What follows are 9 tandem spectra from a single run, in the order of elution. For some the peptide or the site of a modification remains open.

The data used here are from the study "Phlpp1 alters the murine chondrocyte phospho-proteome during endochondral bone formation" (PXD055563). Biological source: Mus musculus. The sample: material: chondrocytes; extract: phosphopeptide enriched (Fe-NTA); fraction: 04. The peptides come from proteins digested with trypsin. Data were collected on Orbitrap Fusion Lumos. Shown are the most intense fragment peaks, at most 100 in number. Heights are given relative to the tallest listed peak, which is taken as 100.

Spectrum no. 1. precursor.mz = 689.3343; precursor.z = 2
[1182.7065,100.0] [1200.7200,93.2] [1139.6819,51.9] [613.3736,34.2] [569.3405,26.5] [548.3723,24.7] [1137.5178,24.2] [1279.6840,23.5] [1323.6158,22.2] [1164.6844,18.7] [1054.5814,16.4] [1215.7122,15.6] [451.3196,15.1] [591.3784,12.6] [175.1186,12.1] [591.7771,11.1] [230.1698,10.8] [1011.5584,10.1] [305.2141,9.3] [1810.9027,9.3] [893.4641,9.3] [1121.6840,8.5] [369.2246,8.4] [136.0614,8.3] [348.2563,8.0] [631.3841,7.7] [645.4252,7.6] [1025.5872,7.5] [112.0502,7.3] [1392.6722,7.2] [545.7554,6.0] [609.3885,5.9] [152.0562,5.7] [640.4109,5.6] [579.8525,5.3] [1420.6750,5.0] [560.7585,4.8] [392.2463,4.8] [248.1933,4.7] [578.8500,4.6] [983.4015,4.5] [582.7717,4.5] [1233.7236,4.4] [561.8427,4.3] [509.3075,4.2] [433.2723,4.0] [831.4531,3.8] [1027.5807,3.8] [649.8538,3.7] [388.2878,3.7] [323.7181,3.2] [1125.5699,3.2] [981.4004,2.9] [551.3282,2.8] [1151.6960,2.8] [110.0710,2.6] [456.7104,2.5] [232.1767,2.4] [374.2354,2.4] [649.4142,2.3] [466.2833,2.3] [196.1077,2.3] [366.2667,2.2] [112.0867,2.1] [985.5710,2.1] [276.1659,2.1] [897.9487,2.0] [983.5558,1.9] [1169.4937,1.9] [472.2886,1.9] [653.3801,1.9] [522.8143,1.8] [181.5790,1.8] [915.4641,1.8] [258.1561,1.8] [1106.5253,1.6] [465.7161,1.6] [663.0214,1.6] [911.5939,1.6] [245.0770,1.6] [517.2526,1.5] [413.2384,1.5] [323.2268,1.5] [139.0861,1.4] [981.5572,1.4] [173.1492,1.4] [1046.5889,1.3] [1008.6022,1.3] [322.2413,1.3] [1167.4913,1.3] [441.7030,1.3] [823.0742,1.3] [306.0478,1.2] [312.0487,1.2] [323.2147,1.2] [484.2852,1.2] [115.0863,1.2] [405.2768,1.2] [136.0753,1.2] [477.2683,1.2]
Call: (+304.21)-S(+79.97)RT(+79.97)PPVTR
Confidence: 70%
Alternative assignments: (+304.21)-SRT(+79.97)PPVT(+79.97)R (15%)
Ion assignments, assuming the first:
175.1186	y1
276.1659	y2
472.2886	y4
569.3405	y5
258.1561	y2-H2O
551.3282	y5-H2O
112.0867	immonium R-NH3
305.2141	intact tag

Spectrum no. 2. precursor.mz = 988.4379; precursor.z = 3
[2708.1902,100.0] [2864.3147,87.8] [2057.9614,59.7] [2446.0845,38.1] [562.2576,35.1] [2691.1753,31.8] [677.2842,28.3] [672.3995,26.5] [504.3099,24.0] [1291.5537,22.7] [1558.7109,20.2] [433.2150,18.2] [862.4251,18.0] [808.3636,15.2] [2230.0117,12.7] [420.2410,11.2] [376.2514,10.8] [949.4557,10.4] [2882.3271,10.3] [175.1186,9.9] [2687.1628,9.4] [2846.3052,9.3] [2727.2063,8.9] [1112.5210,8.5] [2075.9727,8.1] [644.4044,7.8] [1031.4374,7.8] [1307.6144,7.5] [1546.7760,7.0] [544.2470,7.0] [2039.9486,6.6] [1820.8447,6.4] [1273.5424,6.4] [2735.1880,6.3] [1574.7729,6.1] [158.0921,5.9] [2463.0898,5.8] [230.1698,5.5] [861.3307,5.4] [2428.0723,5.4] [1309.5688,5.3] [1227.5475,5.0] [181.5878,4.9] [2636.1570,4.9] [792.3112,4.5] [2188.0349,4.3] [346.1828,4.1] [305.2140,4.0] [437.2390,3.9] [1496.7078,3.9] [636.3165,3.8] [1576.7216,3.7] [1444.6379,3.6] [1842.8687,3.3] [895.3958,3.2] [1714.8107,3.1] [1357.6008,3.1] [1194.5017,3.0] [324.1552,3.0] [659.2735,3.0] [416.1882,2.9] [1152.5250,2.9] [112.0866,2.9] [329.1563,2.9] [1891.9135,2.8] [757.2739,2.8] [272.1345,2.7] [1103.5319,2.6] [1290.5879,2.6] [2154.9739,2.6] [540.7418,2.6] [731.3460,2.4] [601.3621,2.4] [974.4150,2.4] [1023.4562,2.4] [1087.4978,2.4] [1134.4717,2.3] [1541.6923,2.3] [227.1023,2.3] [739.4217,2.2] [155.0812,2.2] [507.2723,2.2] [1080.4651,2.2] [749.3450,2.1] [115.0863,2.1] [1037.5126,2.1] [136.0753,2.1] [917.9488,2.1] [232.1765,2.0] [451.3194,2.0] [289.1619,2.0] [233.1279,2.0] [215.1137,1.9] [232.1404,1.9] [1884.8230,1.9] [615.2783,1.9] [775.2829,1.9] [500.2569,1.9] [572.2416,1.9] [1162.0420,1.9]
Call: (+304.21)-DSEGDSQGARPGLPYGLS(+79.97)DDESGGGR
Confidence: 99%
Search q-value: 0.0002
Ion assignments:
175.1186	y1
232.1404	y2
289.1619	y3
346.1828	y4
433.2150	y5
562.2576	y6
677.2842	y7
792.3112	y8
420.2410	b1
507.2723	b2
636.3165	b3
808.3636	b5
895.3958	b6
1023.4562	b7
1307.6144	b10
731.3460	b12++
1574.7729	b13
917.9488	b15++
1891.9135	b16
1309.5688	b22++
158.0921	y1-NH3
215.1137	y2-NH3
272.1345	y3-NH3
329.1563	y4-NH3
416.1882	y5-NH3
544.2470	y6-H2O
659.2735	y7-H2O
775.2829	y8-NH3
861.3307	y9-H3PO4
974.4150	y10-H3PO4
1031.4374	y11-H3PO4
1194.5017	y12-H3PO4
1291.5537	y13-H3PO4
1558.7109	y16-H3PO4
1714.8107	y17-H3PO4
1842.8687	y19-H3PO4
2057.9614	y21-H3PO4
2230.0117	y23-H3PO4
2446.0845	y25-H3PO4
1290.5879	b10-NH3
2154.9739	b18-NH3
1037.5126	b18-H3PO4++
1546.7760	a13
155.0812	internal PG
112.0866	immonium R-NH3
136.0753	immonium Y
305.2140	intact tag

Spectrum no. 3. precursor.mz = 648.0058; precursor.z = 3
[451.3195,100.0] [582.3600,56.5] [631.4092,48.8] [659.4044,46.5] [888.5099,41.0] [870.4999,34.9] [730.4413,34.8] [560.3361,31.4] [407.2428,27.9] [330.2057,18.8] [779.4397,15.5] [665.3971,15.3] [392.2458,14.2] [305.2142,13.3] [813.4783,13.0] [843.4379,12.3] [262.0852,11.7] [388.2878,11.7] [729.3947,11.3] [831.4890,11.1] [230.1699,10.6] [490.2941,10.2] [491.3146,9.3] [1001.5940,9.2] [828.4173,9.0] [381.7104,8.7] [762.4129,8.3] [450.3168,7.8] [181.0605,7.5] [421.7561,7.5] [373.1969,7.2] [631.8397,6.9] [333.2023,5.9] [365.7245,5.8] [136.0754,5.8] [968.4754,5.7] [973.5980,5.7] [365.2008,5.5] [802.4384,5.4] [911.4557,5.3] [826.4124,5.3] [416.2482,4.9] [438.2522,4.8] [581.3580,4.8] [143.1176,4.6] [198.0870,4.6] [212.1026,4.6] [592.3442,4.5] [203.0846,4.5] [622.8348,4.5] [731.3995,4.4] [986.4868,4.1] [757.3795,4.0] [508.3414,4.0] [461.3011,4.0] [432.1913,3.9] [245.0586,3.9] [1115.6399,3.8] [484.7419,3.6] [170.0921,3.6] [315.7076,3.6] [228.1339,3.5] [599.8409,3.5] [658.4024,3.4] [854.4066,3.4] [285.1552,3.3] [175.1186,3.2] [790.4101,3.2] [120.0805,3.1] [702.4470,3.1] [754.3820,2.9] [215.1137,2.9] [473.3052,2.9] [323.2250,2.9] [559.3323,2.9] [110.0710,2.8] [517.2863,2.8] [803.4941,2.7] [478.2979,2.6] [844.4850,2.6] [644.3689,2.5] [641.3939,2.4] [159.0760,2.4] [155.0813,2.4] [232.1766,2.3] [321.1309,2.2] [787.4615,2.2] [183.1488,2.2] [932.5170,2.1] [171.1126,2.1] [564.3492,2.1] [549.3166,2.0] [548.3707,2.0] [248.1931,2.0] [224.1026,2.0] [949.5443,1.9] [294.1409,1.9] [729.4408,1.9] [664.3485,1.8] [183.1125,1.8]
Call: (+304.21)-SVS(+79.97)VATGLNM(+15.99)MK(+304.21)
Confidence: 99%
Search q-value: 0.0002
Ion assignments:
451.3195	y1
582.3600	y2
729.3947	y3
365.2008	y3++
843.4379	y4
392.2458	b1
491.3146	b2
757.3795	b4
828.4173	b5
986.4868	b7
564.3492	y2-H2O
665.3971	y3-CH4SO
333.2023	y3-CH4SO++
779.4397	y4-CH4SO
826.4124	y4-NH3
949.5443	y6-CH4SO
473.3052	b2-H2O
560.3361	b3-H3PO4
659.4044	b4-H3PO4
730.4413	b5-H3PO4
831.4890	b6-H3PO4
911.4557	b6-H2O
888.5099	b7-H3PO4
968.4754	b7-H2O
1001.5940	b8-H3PO4
1115.6399	b9-H3PO4
143.1176	internal VA-CO
159.0760	internal TG
171.1126	internal VA
228.1339	internal LN
262.0852	internal NM(+15.99)
285.1552	internal GLN
432.1913	internal GLNM(+15.99)
305.2142	intact tag

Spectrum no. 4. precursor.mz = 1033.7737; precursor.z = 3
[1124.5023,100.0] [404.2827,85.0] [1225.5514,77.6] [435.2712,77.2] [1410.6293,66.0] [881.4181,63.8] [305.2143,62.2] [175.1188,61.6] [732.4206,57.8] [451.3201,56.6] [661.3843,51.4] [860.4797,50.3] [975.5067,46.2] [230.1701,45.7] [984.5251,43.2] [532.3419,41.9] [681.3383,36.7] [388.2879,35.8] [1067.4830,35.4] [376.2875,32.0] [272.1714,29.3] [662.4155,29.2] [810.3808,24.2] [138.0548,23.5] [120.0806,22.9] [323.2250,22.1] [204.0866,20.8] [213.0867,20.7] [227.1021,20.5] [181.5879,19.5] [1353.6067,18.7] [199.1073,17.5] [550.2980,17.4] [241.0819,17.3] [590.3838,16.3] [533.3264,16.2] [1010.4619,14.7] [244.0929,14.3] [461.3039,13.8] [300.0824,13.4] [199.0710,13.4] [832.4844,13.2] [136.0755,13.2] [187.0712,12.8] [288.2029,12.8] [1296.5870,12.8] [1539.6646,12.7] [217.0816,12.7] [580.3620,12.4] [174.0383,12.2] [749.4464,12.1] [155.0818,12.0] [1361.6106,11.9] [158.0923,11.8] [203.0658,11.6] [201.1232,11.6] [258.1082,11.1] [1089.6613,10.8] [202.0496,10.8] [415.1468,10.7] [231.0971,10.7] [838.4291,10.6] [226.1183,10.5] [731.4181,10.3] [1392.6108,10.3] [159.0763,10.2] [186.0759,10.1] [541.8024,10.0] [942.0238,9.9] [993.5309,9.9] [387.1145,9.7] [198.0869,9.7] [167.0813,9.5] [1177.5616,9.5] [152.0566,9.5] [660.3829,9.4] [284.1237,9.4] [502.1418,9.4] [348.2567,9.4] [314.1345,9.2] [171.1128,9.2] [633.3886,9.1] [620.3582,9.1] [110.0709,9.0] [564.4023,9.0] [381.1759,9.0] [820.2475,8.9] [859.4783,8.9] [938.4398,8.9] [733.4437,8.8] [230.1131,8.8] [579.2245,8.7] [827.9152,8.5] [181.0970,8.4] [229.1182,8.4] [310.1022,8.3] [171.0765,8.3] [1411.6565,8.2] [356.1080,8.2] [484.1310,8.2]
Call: (+304.21)-VQEAQDSDS(+79.97)DTEGGATGGEAEMDFLR
Confidence: 70%
Alternative assignments: (+304.21)-VQEAQDS(+79.97)DSDTEGGATGGEAEMDFLR (15%); (+304.21)-VQEAQDSDSDT(+79.97)EGGATGGEAEMDFLR (10%)
Ion assignments, assuming the first:
175.1188	y1
288.2029	y2
435.2712	y3
550.2980	y4
681.3383	y5
810.3808	y6
881.4181	y7
1010.4619	y8
1067.4830	y9
1124.5023	y10
1225.5514	y11
1296.5870	y12
1353.6067	y13
1410.6293	y14
1539.6646	y15
404.2827	b1
532.3419	b2
661.3843	b3
732.4206	b4
860.4797	b5
975.5067	b6
1177.5616	b8
158.0923	y1-NH3
1392.6108	y14-H2O
1361.6106	b10-H3PO4
376.2875	a1
633.3886	a3
832.4844	a5
159.0763	internal TG
187.0712	internal EG
199.0710	internal DT-H2O
203.0658	internal DS
213.0867	internal TE-H2O
217.0816	internal DT
230.1131	internal GAT
231.0971	internal TE
244.0929	internal QD
258.1082	internal QE
120.0806	immonium F
305.2143	intact tag

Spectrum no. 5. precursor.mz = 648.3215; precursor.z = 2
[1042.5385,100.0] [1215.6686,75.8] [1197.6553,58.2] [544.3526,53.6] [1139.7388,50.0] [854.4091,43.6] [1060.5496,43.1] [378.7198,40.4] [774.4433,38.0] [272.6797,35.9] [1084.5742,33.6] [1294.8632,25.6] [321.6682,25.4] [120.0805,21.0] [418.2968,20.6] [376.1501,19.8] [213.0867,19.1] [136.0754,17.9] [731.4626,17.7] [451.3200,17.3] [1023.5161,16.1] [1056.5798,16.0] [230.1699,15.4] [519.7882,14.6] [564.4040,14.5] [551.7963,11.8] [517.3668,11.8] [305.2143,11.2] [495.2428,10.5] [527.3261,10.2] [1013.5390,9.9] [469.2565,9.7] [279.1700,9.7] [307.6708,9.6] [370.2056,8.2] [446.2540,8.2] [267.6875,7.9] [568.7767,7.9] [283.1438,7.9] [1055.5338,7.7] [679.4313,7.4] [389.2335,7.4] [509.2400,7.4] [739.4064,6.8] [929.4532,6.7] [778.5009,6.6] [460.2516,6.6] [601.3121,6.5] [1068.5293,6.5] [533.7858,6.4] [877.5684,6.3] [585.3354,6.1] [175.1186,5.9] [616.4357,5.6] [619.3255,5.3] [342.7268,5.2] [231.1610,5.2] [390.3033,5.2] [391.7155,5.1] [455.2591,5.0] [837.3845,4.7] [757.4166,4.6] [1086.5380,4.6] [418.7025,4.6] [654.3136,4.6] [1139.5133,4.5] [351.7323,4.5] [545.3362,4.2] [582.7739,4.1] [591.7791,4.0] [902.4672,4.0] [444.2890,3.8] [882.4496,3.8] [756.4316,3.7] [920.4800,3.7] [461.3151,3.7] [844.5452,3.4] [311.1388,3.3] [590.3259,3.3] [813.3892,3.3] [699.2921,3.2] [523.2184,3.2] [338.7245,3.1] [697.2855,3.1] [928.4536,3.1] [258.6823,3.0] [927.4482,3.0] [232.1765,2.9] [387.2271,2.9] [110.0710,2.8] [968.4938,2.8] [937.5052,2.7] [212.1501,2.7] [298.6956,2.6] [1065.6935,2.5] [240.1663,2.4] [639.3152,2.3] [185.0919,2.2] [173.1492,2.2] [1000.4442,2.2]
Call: (+304.21)-RT(+79.97)PDYFL
Confidence: 98%
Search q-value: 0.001
Ion assignments:
279.1700	y2
654.3136	y5
461.3151	b1
854.4091	b4
509.2400	b5++
582.7739	b6++
544.3526	b2-H3PO4
756.4316	b4-H3PO4
837.3845	b4-NH3
378.7198	b4-H3PO4++
418.7025	b4-H2O++
1000.4442	b5-NH3
460.2516	b5-H3PO4++
533.7858	b6-H3PO4++
639.3152	prec-H2O++
120.0805	immonium F
136.0754	immonium Y
305.2143	intact tag

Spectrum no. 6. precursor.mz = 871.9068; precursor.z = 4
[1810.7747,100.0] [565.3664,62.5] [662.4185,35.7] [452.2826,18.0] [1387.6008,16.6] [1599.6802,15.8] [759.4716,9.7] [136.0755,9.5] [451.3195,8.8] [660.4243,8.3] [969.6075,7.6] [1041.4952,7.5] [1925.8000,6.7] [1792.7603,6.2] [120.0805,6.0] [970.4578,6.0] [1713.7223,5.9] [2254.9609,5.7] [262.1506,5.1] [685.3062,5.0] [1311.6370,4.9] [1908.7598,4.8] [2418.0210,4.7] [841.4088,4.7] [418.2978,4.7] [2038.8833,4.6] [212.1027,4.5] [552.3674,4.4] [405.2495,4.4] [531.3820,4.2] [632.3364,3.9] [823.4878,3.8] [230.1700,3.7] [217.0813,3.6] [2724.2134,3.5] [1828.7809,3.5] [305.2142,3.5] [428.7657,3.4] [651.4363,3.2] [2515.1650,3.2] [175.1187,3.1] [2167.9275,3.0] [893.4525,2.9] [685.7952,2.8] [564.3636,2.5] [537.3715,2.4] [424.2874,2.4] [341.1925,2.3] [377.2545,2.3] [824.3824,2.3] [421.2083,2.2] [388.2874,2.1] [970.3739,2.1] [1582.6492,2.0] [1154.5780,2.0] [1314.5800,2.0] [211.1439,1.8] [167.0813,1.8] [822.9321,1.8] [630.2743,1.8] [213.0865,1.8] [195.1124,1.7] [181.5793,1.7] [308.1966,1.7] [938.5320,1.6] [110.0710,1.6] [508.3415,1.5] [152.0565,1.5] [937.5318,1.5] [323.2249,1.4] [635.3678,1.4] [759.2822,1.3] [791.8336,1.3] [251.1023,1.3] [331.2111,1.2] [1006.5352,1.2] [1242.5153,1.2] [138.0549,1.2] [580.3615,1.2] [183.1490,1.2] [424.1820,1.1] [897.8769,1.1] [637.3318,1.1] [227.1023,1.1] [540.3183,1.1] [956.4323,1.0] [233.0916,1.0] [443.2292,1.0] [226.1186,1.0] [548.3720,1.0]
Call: (+304.21)-FLPPPLYSEIDPNPDQSSEDRPS(+79.97)C(+57.02)PSR
Confidence: 75%
Alternative assignments: (+304.21)-FLPPPLYSEIDPNPDQSSEDRPSC(+57.02)PS(+79.97)R (25%)
Ion assignments, assuming the first:
175.1187	y1
262.1506	y2
1908.7598	y16
452.2826	b1
565.3664	b2
662.4185	b3
759.4716	b4
969.6075	b6
341.1925	y3-H2O
685.3062	y6-H3PO4
841.4088	y7-H3PO4
421.2083	y7-H3PO4++
956.4323	y8-H3PO4
630.2743	y11-H3PO4++
1387.6008	y12-H3PO4
1599.6802	y14-H3PO4
1713.7223	y15-H3PO4
1810.7747	y16-H3PO4
1925.8000	y17-H3PO4
2038.8833	y18-H3PO4
2167.9275	y19-H3PO4
2254.9609	y20-H3PO4
2418.0210	y21-H3PO4
1314.5800	y23-H3PO4++
424.2874	a1
537.3715	a2
183.1490	internal LP-CO
195.1124	internal PP
211.1439	internal LP
212.1027	internal PN
213.0865	internal DP
217.0813	internal SE
233.0916	internal YS-H2O
251.1023	internal YS
308.1966	internal LPP
405.2495	internal LPPP
424.1820	internal DPNP
120.0805	immonium F
136.0755	immonium Y
305.2142	intact tag

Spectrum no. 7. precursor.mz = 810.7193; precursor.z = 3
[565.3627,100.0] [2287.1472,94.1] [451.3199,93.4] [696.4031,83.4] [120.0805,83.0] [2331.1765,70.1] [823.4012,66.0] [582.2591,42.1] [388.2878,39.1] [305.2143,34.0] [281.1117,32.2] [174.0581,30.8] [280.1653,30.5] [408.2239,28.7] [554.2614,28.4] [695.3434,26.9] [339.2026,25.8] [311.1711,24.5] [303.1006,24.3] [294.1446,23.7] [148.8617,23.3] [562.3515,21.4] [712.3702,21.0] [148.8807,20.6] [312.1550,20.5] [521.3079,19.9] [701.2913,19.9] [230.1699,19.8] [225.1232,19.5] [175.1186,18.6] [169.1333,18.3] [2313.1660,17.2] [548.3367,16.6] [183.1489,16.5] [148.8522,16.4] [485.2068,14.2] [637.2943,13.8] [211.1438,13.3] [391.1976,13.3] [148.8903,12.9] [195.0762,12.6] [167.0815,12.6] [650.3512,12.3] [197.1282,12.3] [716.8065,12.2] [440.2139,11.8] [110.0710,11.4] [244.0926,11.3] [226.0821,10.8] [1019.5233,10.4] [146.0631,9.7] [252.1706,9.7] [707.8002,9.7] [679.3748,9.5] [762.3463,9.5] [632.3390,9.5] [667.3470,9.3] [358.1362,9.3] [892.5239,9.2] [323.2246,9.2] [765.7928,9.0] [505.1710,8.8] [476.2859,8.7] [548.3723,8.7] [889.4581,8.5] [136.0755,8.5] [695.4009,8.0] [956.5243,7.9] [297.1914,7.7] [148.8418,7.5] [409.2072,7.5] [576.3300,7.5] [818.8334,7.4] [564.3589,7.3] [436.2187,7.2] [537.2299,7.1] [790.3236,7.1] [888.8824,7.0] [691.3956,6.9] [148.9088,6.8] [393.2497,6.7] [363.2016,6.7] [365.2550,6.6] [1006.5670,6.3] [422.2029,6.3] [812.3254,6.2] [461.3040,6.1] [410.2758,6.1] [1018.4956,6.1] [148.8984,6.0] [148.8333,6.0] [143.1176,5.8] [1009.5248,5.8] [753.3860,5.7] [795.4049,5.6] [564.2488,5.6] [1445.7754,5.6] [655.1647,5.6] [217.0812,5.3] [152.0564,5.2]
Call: (+42.01)-MELS(+79.97)PLQPVNENM(+15.99)LMNK(+304.21)
Confidence: 99%
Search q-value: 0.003
Ion assignments:
451.3199	y1
565.3627	y2
696.4031	y3
956.5243	y5
174.0581	b1
303.1006	b2
548.3367	y2-NH3
679.3748	y3-NH3
892.5239	y5-CH4SO
1006.5670	y6-CH4SO
1445.7754	y10-CH4SO
485.2068	b4-H3PO4
582.2591	b5-H3PO4
695.3434	b6-H3PO4
823.4012	b7-H3PO4
1019.5233	b9-H3PO4
146.0631	a1
311.1711	internal PVN
339.2026	internal PLQ
358.1362	internal NEN
440.2139	internal PVNE
505.1710	internal NENM(+15.99)
701.2913	internal PVNENM(+15.99)
305.2143	intact tag

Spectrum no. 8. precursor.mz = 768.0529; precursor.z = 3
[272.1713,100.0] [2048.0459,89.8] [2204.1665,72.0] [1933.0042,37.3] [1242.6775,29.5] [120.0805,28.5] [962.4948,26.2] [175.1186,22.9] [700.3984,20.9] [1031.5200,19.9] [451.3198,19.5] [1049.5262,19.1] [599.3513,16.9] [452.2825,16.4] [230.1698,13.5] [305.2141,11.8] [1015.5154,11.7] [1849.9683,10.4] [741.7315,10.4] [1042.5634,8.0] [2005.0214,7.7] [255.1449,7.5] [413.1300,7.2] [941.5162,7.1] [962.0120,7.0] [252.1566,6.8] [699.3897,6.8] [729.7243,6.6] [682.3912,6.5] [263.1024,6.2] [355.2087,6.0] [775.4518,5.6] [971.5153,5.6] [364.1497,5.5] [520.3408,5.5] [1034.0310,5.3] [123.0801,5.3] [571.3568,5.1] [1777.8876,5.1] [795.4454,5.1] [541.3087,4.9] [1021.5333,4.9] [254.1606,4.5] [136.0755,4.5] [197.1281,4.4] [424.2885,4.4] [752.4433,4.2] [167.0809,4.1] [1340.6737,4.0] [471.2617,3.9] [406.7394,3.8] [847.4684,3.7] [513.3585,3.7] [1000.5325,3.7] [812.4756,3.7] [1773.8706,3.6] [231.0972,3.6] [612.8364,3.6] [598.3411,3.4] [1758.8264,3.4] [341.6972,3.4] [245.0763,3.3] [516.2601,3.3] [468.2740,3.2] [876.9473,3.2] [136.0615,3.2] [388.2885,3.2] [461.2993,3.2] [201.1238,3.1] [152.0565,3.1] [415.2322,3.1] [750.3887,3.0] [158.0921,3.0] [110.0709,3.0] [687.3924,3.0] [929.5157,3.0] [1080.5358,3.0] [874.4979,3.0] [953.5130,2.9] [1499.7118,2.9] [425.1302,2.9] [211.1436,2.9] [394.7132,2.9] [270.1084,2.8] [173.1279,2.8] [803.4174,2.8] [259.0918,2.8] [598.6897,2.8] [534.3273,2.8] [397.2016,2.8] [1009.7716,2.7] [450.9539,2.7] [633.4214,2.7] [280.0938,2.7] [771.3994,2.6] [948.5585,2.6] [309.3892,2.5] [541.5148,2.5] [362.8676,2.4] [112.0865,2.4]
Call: (+304.21)-FFTFDSLTELTSRT(+79.97)PR
Confidence: 98%
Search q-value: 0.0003
Ion assignments:
175.1186	y1
272.1713	y2
452.2825	b1
599.3513	b2
700.3984	b3
847.4684	b4
962.4948	b5
1049.5262	b6
1849.9683	b13
158.0921	y1-NH3
254.1606	y2-H2O
255.1449	y2-NH3
355.2087	y3-H3PO4
598.3411	y5-H3PO4
699.3897	y6-H3PO4
812.4756	y7-H3PO4
406.7394	y7-H3PO4++
941.5162	y8-H3PO4
471.2617	y8-H3PO4++
1042.5634	y9-H3PO4
1242.6775	y11-H3PO4
803.4174	y14-H3PO4++
876.9473	y15-H3PO4++
682.3912	b3-H2O
1031.5200	b6-H2O
1933.0042	b14-H3PO4
424.2885	a1
571.3568	a2
1021.5333	a6
173.1279	internal SL-CO
201.1238	internal SL
231.0972	internal TE
263.1024	internal FD
364.1497	internal TFD
112.0865	immonium R-NH3
120.0805	immonium F
305.2141	intact tag

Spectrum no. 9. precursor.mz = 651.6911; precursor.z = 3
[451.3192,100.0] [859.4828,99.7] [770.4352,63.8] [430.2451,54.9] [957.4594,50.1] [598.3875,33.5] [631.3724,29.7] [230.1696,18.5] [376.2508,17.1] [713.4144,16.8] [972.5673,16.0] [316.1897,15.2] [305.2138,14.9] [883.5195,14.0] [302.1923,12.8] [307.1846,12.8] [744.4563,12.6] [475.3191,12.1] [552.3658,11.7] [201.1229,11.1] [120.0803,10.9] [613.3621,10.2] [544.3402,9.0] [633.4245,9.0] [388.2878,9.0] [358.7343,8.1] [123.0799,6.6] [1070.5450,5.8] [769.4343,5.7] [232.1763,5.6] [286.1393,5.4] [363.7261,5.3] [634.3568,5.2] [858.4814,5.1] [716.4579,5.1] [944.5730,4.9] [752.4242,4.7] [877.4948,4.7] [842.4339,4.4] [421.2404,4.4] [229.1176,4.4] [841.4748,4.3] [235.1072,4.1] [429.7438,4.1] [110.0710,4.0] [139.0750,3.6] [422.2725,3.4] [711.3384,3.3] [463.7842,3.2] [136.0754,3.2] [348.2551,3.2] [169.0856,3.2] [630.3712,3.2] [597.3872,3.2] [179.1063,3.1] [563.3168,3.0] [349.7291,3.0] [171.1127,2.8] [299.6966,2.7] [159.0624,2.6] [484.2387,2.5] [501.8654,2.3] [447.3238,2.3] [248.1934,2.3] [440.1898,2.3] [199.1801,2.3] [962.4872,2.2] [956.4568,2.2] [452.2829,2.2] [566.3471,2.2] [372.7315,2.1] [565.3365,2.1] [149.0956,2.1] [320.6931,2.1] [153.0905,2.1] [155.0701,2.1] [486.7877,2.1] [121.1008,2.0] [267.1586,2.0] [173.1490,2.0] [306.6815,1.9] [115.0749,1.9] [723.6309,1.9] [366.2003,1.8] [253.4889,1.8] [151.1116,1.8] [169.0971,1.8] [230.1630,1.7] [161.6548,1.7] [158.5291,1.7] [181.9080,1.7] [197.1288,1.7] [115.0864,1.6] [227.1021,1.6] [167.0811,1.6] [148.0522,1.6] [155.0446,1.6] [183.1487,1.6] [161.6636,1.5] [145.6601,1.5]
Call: (+304.21)-AVS(+79.97)SLDILGDFK(+304.21)
Confidence: 80%
Alternative assignments: (+304.21)-AVSS(+79.97)LDILGDFK(+304.21) (20%)
Ion assignments, assuming the first:
451.3192	y1
598.3875	y2
299.6966	y2++
713.4144	y3
770.4352	y4
883.5195	y5
376.2508	b1
475.3191	b2
842.4339	b5
957.4594	b6
1070.5450	b7
752.4242	y4-H2O
544.3402	b3-H3PO4
631.3724	b4-H3PO4
711.3384	b4-H2O
744.4563	b5-H3PO4
859.4828	b6-H3PO4
972.5673	b7-H3PO4
348.2551	a1
447.3238	a2
171.1127	internal LG
201.1229	internal SL
229.1176	internal LD
286.1393	internal LGD
120.0803	immonium F
305.2138	intact tag